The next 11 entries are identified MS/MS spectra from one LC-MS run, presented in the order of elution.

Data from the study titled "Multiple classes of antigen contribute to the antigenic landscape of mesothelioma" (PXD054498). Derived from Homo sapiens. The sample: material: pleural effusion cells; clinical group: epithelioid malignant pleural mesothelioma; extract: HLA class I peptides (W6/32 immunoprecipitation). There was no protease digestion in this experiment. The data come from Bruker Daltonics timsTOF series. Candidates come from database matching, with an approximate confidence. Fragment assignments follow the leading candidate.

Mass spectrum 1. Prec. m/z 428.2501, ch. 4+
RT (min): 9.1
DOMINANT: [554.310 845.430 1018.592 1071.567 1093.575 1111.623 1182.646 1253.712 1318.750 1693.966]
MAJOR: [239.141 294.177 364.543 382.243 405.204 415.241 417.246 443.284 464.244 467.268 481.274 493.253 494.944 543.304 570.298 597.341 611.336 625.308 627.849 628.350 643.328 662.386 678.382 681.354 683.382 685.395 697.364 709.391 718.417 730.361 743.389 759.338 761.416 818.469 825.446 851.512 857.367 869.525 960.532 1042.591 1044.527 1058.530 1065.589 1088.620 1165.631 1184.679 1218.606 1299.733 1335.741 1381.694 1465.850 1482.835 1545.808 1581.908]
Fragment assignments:
294.177,y2
697.364,y5
825.446,y6
1111.623,y9
1182.646,y10
1253.712,y11
1482.835,y13
494.944,y13(3+)
1581.908,y14
443.284,b9(2+)
405.204,y3-NH3
1093.575,y9-H2O
1165.631,y10-NH3
1465.850,y13-NH3
Peptide: KVTKAAGTKKQFQKF
Confidence: secure, 99%

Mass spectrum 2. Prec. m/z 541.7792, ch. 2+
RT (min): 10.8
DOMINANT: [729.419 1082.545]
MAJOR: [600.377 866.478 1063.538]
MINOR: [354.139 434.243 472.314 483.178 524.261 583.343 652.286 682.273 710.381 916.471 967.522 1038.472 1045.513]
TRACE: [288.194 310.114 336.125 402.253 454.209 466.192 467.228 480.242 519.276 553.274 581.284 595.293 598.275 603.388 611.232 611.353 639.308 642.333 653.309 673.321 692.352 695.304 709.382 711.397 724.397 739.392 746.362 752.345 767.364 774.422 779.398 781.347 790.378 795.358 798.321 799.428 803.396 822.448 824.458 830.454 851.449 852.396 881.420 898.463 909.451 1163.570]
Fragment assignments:
472.314,y4
600.377,y5
729.419,y6
866.478,y7
967.522,y8
354.139,b3
483.178,b4
611.232,b5
682.273,b6
795.358,b7
583.343,y5-NH3
711.397,y6-H2O
336.125,b3-H2O
767.364,a7
1082.545,precursor
Peptide: DTHEQAILR
Confidence: secure, 99%

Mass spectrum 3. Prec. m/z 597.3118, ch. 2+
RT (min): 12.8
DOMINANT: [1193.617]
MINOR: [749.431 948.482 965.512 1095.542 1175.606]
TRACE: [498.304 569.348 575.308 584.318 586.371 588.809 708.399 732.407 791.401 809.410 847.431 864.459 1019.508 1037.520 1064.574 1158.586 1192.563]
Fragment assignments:
586.371,y5
749.431,y6
864.459,y7
965.512,y8
1064.574,y9
1019.508,b9
498.304,y4-NH3
569.348,y5-NH3
732.407,y6-NH3
847.431,y7-NH3
948.482,y8-NH3
1193.617,precursor
Peptide: EVTDYAIARR
Confidence: secure, 99%

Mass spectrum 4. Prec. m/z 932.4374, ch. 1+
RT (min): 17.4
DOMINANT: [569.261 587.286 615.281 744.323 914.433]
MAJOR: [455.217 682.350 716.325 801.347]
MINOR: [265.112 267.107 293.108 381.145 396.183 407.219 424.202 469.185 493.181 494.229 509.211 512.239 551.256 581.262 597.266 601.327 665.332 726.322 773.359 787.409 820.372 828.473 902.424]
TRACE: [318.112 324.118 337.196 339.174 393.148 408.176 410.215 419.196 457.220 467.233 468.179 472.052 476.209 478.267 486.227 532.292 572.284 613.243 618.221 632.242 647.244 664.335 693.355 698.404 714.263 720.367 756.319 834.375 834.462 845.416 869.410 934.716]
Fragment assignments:
455.217,y4
512.239,y5
569.261,y6
682.350,y7
845.416,y8
615.281,b6
744.323,b7
801.347,b8
494.229,y5-H2O
551.256,y6-H2O
664.335,y7-H2O
597.266,b6-H2O
726.322,b7-H2O
587.286,a6
716.325,a7
773.359,a8
914.433,precursor-H2O
267.107,internal HE
381.145,internal GGHE
Peptide: SYIGGHEGL
Confidence: secure, 99%

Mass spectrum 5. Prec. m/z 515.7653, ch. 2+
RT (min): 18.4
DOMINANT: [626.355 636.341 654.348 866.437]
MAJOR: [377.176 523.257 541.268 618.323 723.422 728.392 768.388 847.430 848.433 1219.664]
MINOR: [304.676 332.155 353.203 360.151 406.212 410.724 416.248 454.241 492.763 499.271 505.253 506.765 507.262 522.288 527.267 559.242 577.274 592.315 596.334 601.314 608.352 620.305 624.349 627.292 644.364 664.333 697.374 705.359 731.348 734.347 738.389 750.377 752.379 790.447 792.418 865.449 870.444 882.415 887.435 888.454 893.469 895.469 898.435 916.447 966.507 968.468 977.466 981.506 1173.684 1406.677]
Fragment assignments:
377.176,y3
664.333,y6
792.418,y7
893.469,y8
454.241,b4
541.268,b5
654.348,b6
865.449,b8
360.151,y3-NH3
523.257,b5-H2O
636.341,b6-H2O
847.430,b8-H2O
848.433,b8-NH3
626.355,a6
506.765,precursor-H2O(2+)
507.262,precursor-NH3(2+)
416.248,internal KSSL
Peptide: HTKSSLPNF
Confidence: secure, 99%

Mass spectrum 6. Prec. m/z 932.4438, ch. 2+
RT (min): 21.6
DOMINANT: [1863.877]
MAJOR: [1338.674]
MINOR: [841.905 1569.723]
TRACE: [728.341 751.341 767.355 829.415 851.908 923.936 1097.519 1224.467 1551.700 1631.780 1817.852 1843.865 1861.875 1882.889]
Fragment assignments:
767.355,y6
1631.780,y14
1097.519,b10
728.341,b13(2+)
1569.723,b14
841.905,b15(2+)
751.341,y13-NH3(2+)
1551.700,b14-H2O
923.936,precursor-NH3(2+)
1863.877,precursor
Peptide: MTLNPRAPTDDDKNIY
Confidence: probable, 90%

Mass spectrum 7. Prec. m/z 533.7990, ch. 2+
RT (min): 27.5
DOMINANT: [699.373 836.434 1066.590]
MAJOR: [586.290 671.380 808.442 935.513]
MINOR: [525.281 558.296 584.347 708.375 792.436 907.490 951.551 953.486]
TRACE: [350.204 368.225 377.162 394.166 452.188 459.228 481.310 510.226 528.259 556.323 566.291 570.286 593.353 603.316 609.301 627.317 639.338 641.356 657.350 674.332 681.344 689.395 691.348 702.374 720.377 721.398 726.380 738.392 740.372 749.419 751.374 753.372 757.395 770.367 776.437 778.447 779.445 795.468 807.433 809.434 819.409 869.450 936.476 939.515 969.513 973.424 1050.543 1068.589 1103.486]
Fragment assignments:
368.225,y3
481.310,y4
795.468,y7
951.551,y8
586.290,b5
699.373,b6
836.434,b7
935.513,b8
778.447,y7-NH3
819.409,b7-NH3
558.296,a5
671.380,a6
808.442,a7
525.281,precursor-NH3(2+)
1066.590,precursor
809.434,a7 iso1
Peptide: DRQSVLHVL
Confidence: secure, 99%

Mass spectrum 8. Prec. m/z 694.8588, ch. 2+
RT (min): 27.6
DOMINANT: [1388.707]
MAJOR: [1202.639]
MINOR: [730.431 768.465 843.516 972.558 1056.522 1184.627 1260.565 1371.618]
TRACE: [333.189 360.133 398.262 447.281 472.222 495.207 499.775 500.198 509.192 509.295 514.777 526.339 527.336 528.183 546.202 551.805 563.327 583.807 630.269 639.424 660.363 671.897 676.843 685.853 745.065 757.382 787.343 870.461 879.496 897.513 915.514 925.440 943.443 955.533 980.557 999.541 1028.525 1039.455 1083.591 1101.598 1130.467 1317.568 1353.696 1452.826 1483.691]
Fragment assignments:
333.189,y2
730.431,y5
843.516,y6
972.558,y7
1101.598,y8
1202.639,y9
546.202,b5
787.343,b7
943.443,b8
472.222,b8(2+)
1056.522,b9
1184.627,b10
955.533,y7-NH3
1083.591,y8-H2O
925.440,b8-H2O
583.807,b10-H2O(2+)
1028.525,a9
685.853,precursor-H2O(2+)
1388.707,precursor
360.133,internal ETE
526.339,internal QRIK
527.336,internal QRIK iso1
Peptide: GETEELQRIKW
Confidence: secure, 99%

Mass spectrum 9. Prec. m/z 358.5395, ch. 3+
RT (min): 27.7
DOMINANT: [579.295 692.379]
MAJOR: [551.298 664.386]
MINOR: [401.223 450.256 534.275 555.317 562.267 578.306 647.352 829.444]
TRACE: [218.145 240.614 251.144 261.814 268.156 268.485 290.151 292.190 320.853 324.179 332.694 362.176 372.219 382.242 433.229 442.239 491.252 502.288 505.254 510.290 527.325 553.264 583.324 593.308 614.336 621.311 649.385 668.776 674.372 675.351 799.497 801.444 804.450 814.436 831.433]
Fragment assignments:
382.242,y3
450.256,b4
579.295,b5
290.151,b5(2+)
692.379,b6
829.444,b7
433.229,b4-NH3
562.267,b5-NH3
674.372,b6-H2O
675.351,b6-NH3
551.298,a5
664.386,a6
801.444,a7
251.144,internal IH
442.239,internal RVGE
Peptide: HRVGEIHLL
Confidence: probable, 85%

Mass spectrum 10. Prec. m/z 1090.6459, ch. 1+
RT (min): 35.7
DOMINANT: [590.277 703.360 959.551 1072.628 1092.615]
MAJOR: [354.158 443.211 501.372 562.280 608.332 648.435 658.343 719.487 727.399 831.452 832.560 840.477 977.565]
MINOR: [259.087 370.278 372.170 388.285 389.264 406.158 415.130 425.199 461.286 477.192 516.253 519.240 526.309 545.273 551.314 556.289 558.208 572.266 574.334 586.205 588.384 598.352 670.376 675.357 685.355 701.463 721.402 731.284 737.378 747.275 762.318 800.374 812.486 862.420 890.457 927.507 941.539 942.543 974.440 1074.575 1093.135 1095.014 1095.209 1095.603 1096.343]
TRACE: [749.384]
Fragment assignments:
388.285,y3
501.372,y4
648.435,y5
719.487,y6
832.560,y7
259.087,b2
372.170,b3
443.211,b4
590.277,b5
703.360,b6
831.452,b7
959.551,b8
370.278,y3-H2O
425.199,b4-H2O
572.266,b5-H2O
685.355,b6-H2O
941.539,b8-H2O
562.280,a5
675.357,a6
1072.628,precursor-H2O
Peptide: EEIAFLKKL
Confidence: secure, 99%

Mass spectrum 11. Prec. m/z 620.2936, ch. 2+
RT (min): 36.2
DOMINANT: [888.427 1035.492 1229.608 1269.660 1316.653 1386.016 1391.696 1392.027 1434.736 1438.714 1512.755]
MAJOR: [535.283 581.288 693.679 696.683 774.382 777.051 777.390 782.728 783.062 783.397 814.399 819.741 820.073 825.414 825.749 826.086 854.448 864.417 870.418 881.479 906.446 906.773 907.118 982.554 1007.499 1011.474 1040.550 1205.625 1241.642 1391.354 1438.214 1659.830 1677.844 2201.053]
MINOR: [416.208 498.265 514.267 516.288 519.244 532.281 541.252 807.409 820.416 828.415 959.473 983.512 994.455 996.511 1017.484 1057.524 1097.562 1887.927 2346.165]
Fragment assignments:
1011.474,y8
532.281,b4
774.382,b7
888.427,b8
1035.492,b9
994.455,y8-NH3
514.267,b4-H2O
870.418,b8-H2O
1017.484,b9-H2O
1007.499,a9
Peptide: EVFRAGNNFW
Confidence: secure, 99%